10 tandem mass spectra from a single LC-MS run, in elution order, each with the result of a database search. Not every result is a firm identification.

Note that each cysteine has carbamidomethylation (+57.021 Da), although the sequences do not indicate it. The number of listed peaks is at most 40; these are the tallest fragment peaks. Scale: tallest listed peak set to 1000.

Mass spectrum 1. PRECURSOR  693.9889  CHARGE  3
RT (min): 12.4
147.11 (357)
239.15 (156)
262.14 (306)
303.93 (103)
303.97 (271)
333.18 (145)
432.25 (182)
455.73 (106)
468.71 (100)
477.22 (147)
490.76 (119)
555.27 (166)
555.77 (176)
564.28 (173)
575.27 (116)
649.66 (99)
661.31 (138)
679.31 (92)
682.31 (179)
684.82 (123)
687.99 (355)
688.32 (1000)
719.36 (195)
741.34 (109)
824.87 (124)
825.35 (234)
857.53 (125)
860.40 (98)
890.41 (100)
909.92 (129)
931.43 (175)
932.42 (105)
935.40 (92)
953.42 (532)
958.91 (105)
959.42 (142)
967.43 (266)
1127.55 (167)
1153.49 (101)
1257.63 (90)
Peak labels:
ion	m/z
y1	147.11
y2	262.14
y3	333.18
y4	432.25
y7	719.36
y9	953.42
y9++	477.22
y11	1153.49
b9	1127.55
b9++	564.28
b14++	824.87
b16++	909.92
b17++	967.43
y9-H2O	935.40
b2-H2O	239.15
b7-NH3++	455.73
b8-H2O++	490.76
b9-H2O++	555.27
b9-NH3++	555.77
b17-NH3++	958.91
parent-H2O+++	687.99
parent-NH3+++	688.32
b17-NH3++ M+1	959.42
Best hit: QKQREEQAEPDGTEVADK and a sodium ion in place of a proton (+21.982 Da), position not fixed by the fragments
Confidence in the match: 40%

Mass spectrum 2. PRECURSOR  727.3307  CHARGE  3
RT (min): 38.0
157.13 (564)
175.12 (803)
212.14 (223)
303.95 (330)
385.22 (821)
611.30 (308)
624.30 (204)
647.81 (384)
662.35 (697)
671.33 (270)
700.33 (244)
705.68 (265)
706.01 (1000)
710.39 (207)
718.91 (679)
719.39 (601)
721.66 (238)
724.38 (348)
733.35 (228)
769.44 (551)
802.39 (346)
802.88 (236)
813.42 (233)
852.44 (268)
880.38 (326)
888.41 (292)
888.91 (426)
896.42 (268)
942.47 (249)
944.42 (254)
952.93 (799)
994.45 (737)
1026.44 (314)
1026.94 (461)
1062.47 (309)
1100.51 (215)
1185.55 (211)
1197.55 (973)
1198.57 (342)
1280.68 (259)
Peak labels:
ion	m/z
y1	175.12
y5	611.30
y6	724.38
y7	852.44
y10++	624.30
y13++	802.39
y15++	888.41
y16++	952.93
y17++	1026.44
y16-NH3++	944.42
b2-CH4SO	212.14
b17-H2O++	994.45
parent-NH3+++	721.66
y15++ M+1	888.91
y17++ M+1	1026.94
Best hit: KM[Oxidation]EGDLNEMEIQLNHANR and a sodium ion in place of a proton (+21.982 Da), position not fixed by the fragments
Confidence in the match: 90%

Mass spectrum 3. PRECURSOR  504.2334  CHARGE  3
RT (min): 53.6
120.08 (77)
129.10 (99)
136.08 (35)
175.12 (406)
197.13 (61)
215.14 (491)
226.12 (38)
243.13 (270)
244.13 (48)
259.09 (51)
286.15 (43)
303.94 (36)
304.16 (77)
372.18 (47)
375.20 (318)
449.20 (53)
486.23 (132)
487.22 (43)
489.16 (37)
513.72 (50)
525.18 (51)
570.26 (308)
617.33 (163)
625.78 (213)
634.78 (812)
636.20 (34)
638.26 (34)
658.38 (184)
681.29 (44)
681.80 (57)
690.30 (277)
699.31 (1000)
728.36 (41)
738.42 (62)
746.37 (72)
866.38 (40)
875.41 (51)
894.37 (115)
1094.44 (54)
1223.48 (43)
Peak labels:
ion	m/z
y1	175.12
y2	304.16
y3	375.20
y5	617.33
y7++	449.20
y8++	513.72
y9++	570.26
y10++	634.78
y11++	699.31
b2	243.13
b3	372.18
b7	894.37
y2-H2O	286.15
y4-H2O	486.23
y10-H2O++	625.78
y11-H2O++	690.30
a2	215.14
a7	866.38
int(EE)	259.09
Best hit: IEELEEEIEAER + a sodium ion in place of a proton (+21.982 Da) (site open)
Confidence in the match: 45%
Runners-up: IEELEEELEAER with a sodium ion in place of a proton (+21.982 Da) (unlocalised) 45%

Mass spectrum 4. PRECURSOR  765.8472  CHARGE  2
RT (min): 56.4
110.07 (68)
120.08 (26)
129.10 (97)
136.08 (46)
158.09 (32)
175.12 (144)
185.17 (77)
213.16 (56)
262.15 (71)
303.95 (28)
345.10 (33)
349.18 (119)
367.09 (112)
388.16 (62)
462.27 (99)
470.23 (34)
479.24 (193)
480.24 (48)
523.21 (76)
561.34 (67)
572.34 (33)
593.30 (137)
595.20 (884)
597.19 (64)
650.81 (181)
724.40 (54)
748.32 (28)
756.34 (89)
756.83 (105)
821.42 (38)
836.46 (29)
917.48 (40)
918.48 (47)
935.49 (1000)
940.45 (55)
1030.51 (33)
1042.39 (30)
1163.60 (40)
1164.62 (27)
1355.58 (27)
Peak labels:
ion	m/z
y1	175.12
y2	262.15
y3	349.18
y4	462.27
y1-NH3	158.09
parent-H2O++	756.34
imm F	120.08
Best hit: M[Oxidation]DNAEACFILSSR with an M+1 precursor
Confidence in the match: 35%

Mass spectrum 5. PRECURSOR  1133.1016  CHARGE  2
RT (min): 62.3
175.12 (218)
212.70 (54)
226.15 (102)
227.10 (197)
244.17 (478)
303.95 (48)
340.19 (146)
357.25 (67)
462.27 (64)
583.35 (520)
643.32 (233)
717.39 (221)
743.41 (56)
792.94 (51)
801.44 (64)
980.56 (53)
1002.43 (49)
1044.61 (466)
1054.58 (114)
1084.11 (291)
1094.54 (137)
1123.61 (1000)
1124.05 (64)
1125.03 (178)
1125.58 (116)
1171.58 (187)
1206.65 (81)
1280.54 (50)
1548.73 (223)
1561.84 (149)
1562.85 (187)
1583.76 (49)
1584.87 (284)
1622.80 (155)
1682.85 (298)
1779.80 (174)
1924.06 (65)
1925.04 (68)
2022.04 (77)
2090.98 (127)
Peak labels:
ion	m/z
y2	244.17
y3	357.25
y5	583.35
y10	1044.61
b9	1054.58
b15	1682.85
b18	2022.04
y2-H2O	226.15
b10-H3PO4	1123.61
b14-H3PO4++	743.41
b15-H3PO4	1584.87
b15-H3PO4++	792.94
b18-H3PO4	1924.06
parent-H3PO4++	1084.11
int(PE)	227.10
int(PEI)	340.19
int(PPPAV)	462.27
Best hit: IAIITQREES[Phospho]PPPAVPEIPK
Confidence in the match: 90%
Modifications: phosphorylation on S10 | Monoisotopic mass: 2264.1818 Da | Precursor mass error: +3.0 ppm

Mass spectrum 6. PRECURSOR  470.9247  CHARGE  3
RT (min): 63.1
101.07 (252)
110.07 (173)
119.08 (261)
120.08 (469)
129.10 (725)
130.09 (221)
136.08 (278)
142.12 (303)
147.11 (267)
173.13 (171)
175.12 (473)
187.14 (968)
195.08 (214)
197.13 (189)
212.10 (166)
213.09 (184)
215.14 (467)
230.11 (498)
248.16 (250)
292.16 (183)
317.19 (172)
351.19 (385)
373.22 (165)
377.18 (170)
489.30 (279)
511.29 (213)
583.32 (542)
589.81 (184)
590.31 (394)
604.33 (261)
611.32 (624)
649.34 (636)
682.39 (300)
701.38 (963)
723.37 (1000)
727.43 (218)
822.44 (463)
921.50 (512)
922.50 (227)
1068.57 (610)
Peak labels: none
Best hit: unassigned

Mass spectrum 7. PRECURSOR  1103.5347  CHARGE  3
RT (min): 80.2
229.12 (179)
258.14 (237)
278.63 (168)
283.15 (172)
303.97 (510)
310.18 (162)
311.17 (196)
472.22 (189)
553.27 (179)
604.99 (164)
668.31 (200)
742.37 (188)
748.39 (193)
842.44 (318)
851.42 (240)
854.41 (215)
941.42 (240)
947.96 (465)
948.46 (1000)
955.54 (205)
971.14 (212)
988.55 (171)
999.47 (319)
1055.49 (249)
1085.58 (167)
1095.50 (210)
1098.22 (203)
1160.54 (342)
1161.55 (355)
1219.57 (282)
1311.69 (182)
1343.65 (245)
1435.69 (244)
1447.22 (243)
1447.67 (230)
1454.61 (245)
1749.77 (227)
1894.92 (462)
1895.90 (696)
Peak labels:
ion	m/z
y7	842.44
y8	955.54
y12	1343.65
y15++	851.42
y17	1895.90
y17++	948.46
y21++	1219.57
y26++	1447.67
b2	229.12
b4	472.22
y2-NH3	258.14
y20-NH3++	1161.55
b8-NH3	854.41
Best hit: EVWGTNALVEWQPPKDDGN[Deamidated]SEITGYFVQK
Confidence in the match: 70%

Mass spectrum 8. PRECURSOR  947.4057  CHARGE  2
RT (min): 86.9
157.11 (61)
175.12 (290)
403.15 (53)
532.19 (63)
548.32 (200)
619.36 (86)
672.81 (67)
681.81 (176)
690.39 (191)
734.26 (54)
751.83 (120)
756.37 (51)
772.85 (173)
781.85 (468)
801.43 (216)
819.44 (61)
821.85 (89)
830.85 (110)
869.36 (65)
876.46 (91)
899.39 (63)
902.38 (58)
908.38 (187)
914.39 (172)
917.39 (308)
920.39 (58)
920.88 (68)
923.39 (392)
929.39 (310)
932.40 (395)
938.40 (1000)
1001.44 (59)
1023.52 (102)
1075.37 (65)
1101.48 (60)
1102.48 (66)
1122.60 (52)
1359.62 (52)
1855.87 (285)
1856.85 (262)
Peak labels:
ion	m/z
y1	175.12
y4	548.32
y5	619.36
y6	690.39
y7	819.44
y8	876.46
y9	1023.52
y10	1122.60
b10	1075.37
y1-H2O	157.11
y7-H2O	801.43
parent-H2O++	938.40
int(SDAE)	403.15
Best hit: S[Phospho]SDAEMAVFGEAAPYLR
Confidence in the match: 70%
Runners-up: SS[Phospho]DAEMAVFGEAAPYLR 15%

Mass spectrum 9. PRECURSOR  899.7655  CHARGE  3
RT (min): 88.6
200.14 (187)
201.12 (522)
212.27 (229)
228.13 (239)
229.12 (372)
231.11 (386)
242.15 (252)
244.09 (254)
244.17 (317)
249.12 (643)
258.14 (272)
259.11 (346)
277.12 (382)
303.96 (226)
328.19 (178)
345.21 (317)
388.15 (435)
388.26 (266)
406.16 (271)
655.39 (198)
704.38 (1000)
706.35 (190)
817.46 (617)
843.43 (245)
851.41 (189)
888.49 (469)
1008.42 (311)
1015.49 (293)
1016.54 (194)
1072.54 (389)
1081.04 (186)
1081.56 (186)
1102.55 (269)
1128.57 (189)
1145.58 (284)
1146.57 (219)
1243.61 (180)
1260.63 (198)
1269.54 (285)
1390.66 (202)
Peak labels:
ion	m/z
y3	388.26
y6	704.38
y7	817.46
y8	888.49
y9	1016.54
y10	1145.58
y11	1260.63
y19++	1081.04
y20++	1146.57
b2	277.12
b3	406.16
y2-NH3	258.14
y10-NH3	1128.57
y11-NH3	1243.61
y19-NH3++	1072.54
b2-H2O	259.11
b3-H2O	388.15
a2	249.12
int(N[Deamidated]L-CO)	201.12
int(N[Deamidated]L)	229.12
int(LQ)	242.15
Best hit: EFEMSN[Deamidated]LQSKIEDEQALGMQLQK
Confidence in the match: 65%
Runners-up: EFEMSNLQ[Deamidated]SKIEDEQALGMQLQK 20%

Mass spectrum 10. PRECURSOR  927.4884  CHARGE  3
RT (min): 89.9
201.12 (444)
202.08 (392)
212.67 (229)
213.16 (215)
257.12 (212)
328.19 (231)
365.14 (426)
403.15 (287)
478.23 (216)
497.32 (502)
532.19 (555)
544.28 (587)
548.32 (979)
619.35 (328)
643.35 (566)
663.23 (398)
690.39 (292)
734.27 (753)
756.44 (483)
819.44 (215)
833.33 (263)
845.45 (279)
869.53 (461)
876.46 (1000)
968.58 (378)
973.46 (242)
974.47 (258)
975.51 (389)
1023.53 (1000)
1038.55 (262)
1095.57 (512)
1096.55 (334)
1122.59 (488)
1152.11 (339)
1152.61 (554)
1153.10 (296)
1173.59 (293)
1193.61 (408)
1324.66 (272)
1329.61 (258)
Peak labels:
ion	m/z
y5	544.28
y6	643.35
y7	756.44
y8	869.53
y9	968.58
y16++	845.45
y20++	1038.55
y21++	1095.57
y22++	1152.11
b2	202.08
b3	365.14
b4	478.23
y22++ M+1	1152.61
Best hit: SNYLLNTTIAGVEEADVVLLVGTNPR + a sodium ion in place of a proton (+21.982 Da) (site open)
Confidence in the match: 40%

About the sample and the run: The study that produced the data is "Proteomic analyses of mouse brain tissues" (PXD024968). Organism of origin: Mus musculus. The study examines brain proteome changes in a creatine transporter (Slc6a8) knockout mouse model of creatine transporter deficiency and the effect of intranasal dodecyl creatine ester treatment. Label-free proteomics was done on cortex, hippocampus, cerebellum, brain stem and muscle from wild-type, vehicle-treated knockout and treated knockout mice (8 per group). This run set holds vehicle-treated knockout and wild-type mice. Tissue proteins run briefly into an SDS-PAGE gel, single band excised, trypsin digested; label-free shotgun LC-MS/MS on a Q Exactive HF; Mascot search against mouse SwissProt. The digesting enzyme was trypsin. Mass spectrometer Q Exactive HF, fragmentation HCD.